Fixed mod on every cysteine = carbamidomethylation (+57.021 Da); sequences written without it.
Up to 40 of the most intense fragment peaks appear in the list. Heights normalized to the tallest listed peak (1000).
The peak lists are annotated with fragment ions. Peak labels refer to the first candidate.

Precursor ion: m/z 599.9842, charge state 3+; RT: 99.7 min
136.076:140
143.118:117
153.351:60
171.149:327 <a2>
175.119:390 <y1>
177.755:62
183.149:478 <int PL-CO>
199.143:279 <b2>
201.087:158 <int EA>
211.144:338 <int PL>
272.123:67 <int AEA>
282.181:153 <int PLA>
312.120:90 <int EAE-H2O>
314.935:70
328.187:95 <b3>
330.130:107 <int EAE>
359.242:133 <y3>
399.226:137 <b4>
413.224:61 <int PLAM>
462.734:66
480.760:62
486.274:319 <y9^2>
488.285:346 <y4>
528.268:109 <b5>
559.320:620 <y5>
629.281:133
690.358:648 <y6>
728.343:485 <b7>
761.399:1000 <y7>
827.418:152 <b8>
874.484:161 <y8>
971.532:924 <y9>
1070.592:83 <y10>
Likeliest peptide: VVEAEAEVPLAMAEALR
ID confidence: high, 99%
Lower-ranked matches: none found
Molecular formula: C78H132N20O26S
Theoretical neutral mass: 1796.9342 Da
Precursor error: -1.9 ppm
Bonds covered: 13 of 16
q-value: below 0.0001
From protein: Flotillin-like protein FloA (floA, P54466)
Residues: 276-292
Precursor neutral mass: 1796.931 Da

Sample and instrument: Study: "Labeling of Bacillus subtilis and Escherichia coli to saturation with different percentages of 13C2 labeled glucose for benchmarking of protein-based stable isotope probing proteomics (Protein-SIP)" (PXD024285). Species listed for the study: Escherichia coli and Bacillus subtilis subsp. subtilis 6051-HGW. Proteolysis: trypsin. Instrument: Q Exactive Plus (fragmentation by HCD).